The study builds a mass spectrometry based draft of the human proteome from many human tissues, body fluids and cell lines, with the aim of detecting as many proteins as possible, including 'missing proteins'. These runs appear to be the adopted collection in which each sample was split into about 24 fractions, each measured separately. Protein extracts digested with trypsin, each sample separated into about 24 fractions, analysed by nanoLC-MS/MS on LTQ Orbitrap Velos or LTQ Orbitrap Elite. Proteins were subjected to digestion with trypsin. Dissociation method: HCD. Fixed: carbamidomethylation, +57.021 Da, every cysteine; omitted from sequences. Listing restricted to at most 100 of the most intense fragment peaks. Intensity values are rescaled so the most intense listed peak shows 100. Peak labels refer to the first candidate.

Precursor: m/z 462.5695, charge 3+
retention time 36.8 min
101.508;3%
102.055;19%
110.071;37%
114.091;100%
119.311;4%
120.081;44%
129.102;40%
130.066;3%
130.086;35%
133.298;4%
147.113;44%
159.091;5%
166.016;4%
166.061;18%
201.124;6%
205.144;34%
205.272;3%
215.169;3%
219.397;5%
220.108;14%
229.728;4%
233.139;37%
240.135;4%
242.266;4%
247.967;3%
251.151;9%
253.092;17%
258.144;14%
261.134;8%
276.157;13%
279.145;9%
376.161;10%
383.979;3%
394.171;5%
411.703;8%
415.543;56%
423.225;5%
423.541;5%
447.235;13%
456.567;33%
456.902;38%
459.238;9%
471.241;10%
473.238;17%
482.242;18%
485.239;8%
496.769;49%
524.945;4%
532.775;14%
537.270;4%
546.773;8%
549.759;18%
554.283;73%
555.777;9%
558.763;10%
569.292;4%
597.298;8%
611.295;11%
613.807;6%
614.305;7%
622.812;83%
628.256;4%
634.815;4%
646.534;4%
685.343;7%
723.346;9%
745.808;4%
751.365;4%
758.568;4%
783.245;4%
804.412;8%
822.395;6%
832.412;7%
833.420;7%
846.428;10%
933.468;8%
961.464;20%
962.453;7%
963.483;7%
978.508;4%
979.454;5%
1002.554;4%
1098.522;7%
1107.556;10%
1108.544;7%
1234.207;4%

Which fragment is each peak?
y(1) 147.113 | y(2) 276.157 | y(3) 423.225 | y(4) 537.270 | y(5) 723.346 | y(7)++ 496.769 | y(8) 1107.556 | y(8)++ 554.283 | y(9)++ 622.812 | y(9)+++ 415.543 | b(2) 279.145 | b(3) 394.171 | b(7) 963.483 | b(7)++ 482.242 | b(8)++ 555.777 | y(1)-H2O 129.102 | y(1)-NH3 130.086 | y(2)-H2O 258.144 | y(2)-NH3++ 130.066 | y(9)-H2O++ 613.807 | y(9)-NH3++ 614.305 | b(2)-H2O 261.134 | b(3)-H2O 376.161 | b(6)-NH3 832.412 | b(7)-H2O++ 473.238 | b(8)-H2O++ 546.773 | b(9)-H2O++ 611.295 | a(1) 114.091 | a(2) 251.151 | precursor-H2O+++ 456.567 | int HD 253.092 | E immonium 102.055 | H immonium 110.071 | F immonium 120.081 | W immonium 159.091 | precursor-H2O+++ 13C 456.902 | b(6)-NH3 13C 833.420

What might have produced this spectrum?
[+42.0106]-VHDIRWNFEK, confident